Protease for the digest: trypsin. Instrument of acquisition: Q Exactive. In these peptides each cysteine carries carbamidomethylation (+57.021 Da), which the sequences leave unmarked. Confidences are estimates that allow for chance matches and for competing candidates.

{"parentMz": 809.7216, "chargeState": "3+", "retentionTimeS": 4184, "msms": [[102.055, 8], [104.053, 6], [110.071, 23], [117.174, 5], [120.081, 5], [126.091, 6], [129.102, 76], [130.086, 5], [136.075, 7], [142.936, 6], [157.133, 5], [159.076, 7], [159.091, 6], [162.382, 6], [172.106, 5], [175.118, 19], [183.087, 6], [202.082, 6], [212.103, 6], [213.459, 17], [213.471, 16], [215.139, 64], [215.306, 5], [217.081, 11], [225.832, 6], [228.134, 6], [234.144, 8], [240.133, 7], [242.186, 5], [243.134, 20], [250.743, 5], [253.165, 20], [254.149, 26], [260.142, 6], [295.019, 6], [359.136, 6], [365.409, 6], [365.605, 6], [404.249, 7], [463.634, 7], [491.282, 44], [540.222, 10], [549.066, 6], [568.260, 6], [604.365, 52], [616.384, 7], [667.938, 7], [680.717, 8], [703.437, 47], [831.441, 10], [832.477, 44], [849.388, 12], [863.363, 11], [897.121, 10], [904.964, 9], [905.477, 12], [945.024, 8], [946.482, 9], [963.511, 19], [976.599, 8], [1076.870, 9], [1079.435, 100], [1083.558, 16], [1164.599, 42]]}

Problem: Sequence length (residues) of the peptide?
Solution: The peptide is 21 residues long.

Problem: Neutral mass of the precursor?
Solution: Result 2426.143 Da; calc: (m/z − 1.00728) × 3.

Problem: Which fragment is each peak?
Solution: y2 +SK = 234.144; y3 +K(+42.01) = 404.249; y4 +S = 491.282; y5 +I = 604.365; y6 +V = 703.437; y7 +E = 832.477; y8 +M = 963.511; y10 +SN = 1164.599; b2 +SE = 217.081; b7 = 849.388; b9 +DD = 1079.435; b9(2+) = 540.222; y1-H2O = 129.102; y1-NH3 = 130.086; y8-NH3 = 946.482; internal-AS = 159.076; internal-SN = 202.082; internal-EI-CO = 215.139; internal-EI = 243.134; internal-MK = 260.142; immonium E = 102.055; immonium M = 104.053; immonium K(ac)-NH3 = 126.091

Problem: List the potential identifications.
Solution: {"SEMKMEIDDLASNMEVISK(+42.01)SK": "98%"}

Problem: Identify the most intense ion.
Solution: m/z 1079.435 represents b9, namely the first 9 residues (SEMKMEIDD), charge 1+.

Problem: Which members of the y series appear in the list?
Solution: y2, y3, y4, y5, y6, y7, y8 and y10.

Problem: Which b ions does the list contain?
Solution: b2, b7 and b9.